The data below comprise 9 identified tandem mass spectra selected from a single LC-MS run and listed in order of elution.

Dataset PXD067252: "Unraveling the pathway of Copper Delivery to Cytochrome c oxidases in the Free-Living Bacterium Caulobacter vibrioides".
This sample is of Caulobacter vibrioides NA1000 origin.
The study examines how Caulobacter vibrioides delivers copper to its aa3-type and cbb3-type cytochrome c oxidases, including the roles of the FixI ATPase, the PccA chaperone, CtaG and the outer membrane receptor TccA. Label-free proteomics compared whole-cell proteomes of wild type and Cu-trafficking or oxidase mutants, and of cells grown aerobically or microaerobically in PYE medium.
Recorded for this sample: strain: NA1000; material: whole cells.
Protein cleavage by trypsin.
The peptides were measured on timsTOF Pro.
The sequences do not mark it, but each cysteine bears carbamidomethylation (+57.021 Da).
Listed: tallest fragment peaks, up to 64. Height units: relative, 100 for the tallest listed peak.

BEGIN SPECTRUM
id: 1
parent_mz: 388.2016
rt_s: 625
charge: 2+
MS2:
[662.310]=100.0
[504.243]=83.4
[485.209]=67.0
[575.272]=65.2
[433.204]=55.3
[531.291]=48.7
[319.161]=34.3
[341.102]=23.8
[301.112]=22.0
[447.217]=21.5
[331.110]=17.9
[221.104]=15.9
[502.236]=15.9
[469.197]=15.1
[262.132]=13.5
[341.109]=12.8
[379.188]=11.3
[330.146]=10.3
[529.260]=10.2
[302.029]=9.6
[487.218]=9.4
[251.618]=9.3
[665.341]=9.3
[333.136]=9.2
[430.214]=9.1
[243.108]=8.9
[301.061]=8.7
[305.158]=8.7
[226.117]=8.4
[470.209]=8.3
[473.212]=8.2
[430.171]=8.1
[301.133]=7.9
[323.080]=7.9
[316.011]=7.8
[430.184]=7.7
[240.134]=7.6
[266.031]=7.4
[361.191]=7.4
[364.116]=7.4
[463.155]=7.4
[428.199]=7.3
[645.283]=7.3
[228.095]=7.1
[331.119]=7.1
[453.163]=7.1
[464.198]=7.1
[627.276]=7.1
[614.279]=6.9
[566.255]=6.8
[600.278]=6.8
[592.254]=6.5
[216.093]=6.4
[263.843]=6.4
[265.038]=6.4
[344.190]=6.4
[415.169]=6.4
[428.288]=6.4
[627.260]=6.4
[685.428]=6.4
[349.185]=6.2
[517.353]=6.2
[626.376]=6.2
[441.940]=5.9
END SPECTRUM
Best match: LSAGQGDK
Conf.: firm, 99%
Intensity explained: 36%
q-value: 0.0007
Protein match: Delta-aminolevulinic acid dehydratase (CCNA_01409, A0A0H3C809)
Order not fixed by the main ion series: G6-K8
Labelled peaks: internal GQG 243.108; internal QGD 301.112; y3 319.161; y4 447.217; y5-NH3 487.218; y5 504.243; y6 575.272; y7-NH3 645.283; y7 662.310

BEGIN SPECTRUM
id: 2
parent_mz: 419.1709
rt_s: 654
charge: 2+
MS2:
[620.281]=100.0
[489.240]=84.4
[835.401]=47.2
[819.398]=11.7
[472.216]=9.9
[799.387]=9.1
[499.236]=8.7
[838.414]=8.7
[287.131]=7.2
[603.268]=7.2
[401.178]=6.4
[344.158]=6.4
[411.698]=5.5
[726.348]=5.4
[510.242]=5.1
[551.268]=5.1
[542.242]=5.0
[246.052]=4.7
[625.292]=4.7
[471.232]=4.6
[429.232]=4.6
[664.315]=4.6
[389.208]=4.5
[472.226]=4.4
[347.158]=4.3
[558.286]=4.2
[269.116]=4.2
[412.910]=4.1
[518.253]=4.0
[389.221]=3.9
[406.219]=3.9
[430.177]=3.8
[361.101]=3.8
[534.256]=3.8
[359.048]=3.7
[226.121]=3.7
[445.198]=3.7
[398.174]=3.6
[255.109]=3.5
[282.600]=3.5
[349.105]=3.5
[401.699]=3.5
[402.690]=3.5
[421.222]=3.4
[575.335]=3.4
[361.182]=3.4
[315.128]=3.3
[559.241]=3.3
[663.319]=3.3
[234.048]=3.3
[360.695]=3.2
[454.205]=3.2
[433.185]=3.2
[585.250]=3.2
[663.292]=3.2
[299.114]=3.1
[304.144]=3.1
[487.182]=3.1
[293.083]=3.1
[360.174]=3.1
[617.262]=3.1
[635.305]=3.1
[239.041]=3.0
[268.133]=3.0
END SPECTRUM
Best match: GCMAGGER
Conf.: good, 90%
Intensity explained: 45%
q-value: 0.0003
Protein match: Rrf2 family protein (CCNA_01942, A0A0H3C7T4)
Order not fixed by the main ion series: G1-C2, A4-G5, G6-R8
Labelled peaks: y2-NH3 287.131; internal AGGE 315.128; y3-NH3 344.158; b3 349.105; y3 361.182; y4-NH3 401.178; y5-H2O 471.232; y5-NH3 472.216; y5 489.240; y6 620.281

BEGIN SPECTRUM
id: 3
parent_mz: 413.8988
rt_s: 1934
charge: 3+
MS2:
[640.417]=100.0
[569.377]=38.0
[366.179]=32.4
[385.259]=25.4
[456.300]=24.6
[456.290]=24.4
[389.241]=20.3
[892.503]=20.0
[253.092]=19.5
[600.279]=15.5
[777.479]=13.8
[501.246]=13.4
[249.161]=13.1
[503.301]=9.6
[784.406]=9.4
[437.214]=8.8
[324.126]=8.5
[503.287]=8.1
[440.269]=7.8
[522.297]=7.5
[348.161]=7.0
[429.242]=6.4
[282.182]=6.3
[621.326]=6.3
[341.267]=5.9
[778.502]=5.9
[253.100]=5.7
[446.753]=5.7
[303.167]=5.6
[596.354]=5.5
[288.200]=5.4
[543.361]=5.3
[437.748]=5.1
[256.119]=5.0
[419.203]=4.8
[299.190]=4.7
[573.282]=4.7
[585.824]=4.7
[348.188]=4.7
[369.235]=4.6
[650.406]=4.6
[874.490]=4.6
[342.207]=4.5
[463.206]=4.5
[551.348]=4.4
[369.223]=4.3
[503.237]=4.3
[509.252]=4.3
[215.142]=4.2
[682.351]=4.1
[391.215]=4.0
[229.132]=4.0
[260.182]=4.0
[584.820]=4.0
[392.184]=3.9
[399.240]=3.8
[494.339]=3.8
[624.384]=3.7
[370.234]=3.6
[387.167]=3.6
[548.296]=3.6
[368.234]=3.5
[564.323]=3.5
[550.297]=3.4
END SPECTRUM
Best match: AYLDHAIAPLR
Conf.: firm, 99%
Intensity explained: 61%
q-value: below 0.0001
Protein match: NTF2 superfamily protein (CCNA_01267, A0A0H3C7J4)
Order not fixed by the main ion series: L10-R11
Labelled peaks: internal DH 253.092; internal IAP 282.182; y2 288.200; b3 348.188; internal LDH 366.179; y3-NH3 368.234; y3 385.259; y7²⁺ 389.241; internal YLD 392.184; internal LDHA 437.214; y8-H2O²⁺ 437.748; y8²⁺ 446.753; y4 456.290; y9²⁺ 503.301; y5 569.377; y10²⁺ 584.820; b5 600.279; y6 640.417; y7 777.479; b7 784.406; y8-H2O 874.490; y8 892.503

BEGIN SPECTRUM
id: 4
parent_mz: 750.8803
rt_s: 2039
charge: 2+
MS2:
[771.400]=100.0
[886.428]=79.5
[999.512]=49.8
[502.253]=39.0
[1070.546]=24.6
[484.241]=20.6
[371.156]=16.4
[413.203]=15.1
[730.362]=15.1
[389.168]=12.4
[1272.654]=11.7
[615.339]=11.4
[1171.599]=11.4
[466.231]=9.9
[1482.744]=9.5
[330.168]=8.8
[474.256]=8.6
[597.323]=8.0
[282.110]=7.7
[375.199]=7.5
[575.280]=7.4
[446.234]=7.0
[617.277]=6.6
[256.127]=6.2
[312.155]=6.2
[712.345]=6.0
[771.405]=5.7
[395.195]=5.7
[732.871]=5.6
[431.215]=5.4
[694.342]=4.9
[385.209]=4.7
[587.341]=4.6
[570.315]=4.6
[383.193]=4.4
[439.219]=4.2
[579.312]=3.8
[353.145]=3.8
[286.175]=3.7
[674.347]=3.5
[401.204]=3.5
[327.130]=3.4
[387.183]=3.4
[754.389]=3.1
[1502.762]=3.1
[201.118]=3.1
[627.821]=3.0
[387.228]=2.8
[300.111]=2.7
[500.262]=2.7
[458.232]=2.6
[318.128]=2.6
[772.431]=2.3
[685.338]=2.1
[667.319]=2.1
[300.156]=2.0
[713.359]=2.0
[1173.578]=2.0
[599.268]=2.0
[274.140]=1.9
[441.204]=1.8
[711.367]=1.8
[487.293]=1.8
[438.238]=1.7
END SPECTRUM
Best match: IDTTAIDPVEAAER
Conf.: firm, 99%
Intensity explained: 79%
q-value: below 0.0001
Protein match: Multifunctional fusion protein (cysC, A0A0H3C9Q7)
Order not fixed by the main ion series: A12-R14
Labelled peaks: internal TTA-H2O 256.127; internal TTA 274.140; internal TAI 286.175; internal AID 300.156; b3-H2O 312.155; internal DTT 318.128; b3 330.168; y3 375.199; internal TTAI 387.228; internal DTTA 389.168; internal TAID 401.204; b4-H2O 413.203; b4 431.215; y4 446.234; a5 474.256; b5-H2O 484.241; y9²⁺ 500.262; b5 502.253; y5 575.280; a6 587.341; b6-H2O 597.323; b6 615.339; y12-H2O²⁺ 627.821; y6 674.347; y13-H2O²⁺ 685.338; y13²⁺ 694.342; b7-H2O 712.345; b7 730.362; y7 771.400; y8 886.428; y9 999.512; y10 1070.546; y11 1171.599; y12 1272.654

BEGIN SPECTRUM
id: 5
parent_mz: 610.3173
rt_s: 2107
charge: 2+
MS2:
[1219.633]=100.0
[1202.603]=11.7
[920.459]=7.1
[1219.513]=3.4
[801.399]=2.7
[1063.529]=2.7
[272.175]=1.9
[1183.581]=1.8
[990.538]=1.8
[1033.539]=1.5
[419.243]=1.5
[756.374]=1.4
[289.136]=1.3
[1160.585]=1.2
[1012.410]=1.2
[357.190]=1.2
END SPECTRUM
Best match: RAEMLAELMR
Conf.: good, 90%
Intensity explained: 77%
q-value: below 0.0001
Protein match: UDP-N-acetylmuramate--L-alanine ligase (murC, B8H086)
Order not fixed by the main ion series: A2-E3, M4-E7, L8-R10
Labelled peaks: y2-NH3 289.136; b3 357.190; y3 419.243; b7 801.399; y9 1063.529; p 1219.633

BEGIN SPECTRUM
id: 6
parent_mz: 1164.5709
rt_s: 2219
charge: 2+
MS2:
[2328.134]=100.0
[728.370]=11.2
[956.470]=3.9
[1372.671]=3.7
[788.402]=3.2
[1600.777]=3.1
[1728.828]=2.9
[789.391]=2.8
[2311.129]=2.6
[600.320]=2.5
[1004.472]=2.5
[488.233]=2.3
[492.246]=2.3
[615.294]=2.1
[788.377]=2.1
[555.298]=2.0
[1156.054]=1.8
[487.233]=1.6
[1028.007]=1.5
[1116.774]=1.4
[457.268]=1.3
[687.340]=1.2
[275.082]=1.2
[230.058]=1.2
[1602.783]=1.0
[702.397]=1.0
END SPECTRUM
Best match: ICGGLVQPMPSALSEPQASETR
Conf.: good, 90%
Intensity explained: 85%
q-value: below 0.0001
Protein match: DNA mismatch repair protein MutS (mutS, Q9AC54)
Order not fixed by the main ion series: I1-C2, G3-V6, P8-M9, P10-L13, S14-E15, P16-A18, S19-R22
Labelled peaks: internal CGG 275.082; y4 492.246; b6 600.320; b7 728.370; y7 788.377; b9 956.470; y9 1004.472; y20²⁺ 1028.007; p-NH3²⁺ 1156.054; y13 1372.671; y15 1600.777; y16 1728.828; p 2328.134

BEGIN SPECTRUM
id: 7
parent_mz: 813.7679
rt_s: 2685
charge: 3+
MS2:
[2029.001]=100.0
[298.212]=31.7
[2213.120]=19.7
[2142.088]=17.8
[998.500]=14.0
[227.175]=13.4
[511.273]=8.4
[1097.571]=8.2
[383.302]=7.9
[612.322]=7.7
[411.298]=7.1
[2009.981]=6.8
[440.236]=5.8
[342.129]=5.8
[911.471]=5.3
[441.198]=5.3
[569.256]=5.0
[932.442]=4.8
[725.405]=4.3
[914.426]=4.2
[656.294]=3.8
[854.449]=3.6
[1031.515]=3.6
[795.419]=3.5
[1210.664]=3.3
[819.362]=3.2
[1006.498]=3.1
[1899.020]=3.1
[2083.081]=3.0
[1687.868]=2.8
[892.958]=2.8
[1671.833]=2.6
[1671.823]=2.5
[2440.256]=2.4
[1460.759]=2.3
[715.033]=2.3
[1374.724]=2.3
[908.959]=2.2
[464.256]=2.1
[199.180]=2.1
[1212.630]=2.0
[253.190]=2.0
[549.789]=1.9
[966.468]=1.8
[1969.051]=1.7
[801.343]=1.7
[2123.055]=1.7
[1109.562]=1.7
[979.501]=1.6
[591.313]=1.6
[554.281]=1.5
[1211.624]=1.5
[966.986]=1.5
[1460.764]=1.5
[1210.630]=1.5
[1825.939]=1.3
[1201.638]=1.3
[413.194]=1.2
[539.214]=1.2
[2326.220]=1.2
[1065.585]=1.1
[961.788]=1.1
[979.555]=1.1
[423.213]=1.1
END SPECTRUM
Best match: LLALPDEVQSYLVSGELTAGHAR
Conf.: firm, 99%
Intensity explained: 80%
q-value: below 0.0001
Protein match: Chromosome-partitioning protein ParB (parB, B8GW30)
Order not fixed by the main ion series: V8-Q9, S10-Y11, G20-R23
Labelled peaks: a2 199.180; b2 227.175; b3 298.212; internal PDE 342.129; a4 383.302; b4 411.298; y4-NH3 423.213; y4 440.236; internal PDEV 441.198; y5 511.273; internal PDEVQ 569.256; y6 612.322; internal PDEVQS 656.294; y7 725.405; y8 854.449; y17²⁺ 908.959; y9 911.471; y18²⁺ 966.468; b9 979.555; y10 998.500; y19-NH3²⁺ 1006.498; y11 1097.571; y12 1210.664; b11-H2O 1211.624; b11-NH3 1212.630; y14 1460.759; y16 1687.868; y19 2029.001; y20 2142.088; y21 2213.120; y22 2326.220

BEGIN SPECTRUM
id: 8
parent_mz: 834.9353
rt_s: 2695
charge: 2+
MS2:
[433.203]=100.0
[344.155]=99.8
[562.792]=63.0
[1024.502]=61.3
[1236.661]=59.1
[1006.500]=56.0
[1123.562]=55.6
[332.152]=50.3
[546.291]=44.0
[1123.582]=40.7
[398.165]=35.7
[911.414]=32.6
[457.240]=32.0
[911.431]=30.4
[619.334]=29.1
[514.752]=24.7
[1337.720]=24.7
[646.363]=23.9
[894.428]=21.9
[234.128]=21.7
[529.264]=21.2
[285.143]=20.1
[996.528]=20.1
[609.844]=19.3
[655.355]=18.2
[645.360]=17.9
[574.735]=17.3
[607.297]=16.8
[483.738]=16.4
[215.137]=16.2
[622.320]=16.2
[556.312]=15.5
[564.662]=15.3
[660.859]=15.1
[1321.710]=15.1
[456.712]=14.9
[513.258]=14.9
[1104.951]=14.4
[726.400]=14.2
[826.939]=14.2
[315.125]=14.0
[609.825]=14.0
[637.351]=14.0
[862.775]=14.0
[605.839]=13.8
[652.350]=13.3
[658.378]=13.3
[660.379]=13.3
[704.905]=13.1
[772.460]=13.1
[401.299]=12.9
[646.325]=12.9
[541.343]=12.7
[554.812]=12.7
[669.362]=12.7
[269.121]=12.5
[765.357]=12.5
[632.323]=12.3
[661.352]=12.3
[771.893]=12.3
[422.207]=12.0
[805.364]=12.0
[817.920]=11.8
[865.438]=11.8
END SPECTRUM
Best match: EPTLHDAFIVLTGGQA
Conf.: good, 90%
Intensity explained: 41%
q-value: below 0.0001
Protein match: ABC transporter ATP-binding protein (CCNA_03408, A0A0H3CC83)
Order not fixed by the main ion series: E1-F8, G13-A16
Labelled peaks: y4 332.152; internal TGGQ 344.155; y5 433.203; y6-NH3 529.264; y6 546.291; b11-H2O²⁺ 609.825; y7 645.360; b12²⁺ 669.362; b8 911.431; b9-H2O 1006.500; b9 1024.502; b10 1123.582; b11 1236.661; b12 1337.720

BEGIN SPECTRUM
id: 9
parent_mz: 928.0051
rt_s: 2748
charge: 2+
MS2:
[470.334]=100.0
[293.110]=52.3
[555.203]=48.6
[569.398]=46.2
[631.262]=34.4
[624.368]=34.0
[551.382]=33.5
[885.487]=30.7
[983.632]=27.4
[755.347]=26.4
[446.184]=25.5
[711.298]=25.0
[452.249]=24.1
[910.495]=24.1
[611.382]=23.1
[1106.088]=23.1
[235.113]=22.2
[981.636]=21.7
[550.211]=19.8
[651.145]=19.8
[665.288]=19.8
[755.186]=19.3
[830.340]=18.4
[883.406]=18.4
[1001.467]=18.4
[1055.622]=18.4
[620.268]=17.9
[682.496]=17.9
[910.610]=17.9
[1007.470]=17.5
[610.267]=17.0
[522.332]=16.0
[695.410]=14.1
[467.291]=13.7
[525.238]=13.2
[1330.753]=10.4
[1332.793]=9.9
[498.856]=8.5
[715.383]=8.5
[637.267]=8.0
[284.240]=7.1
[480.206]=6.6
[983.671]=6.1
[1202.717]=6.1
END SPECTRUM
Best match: FDVYEGYAEVLVPLLK
Conf.: good, 90%
Intensity explained: 25%
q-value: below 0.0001
Protein match: TonB-dependent receptor (CCNA_02910, A0A0H3CBS1)
Order not fixed by the main ion series: F1-Y4, E5-G6, E9-V10, P13-K16
Labelled peaks: y4 470.334; b4 525.238; y5 569.398; y6 682.496; b6 711.298; y8 910.610; y9 981.636; y12 1330.753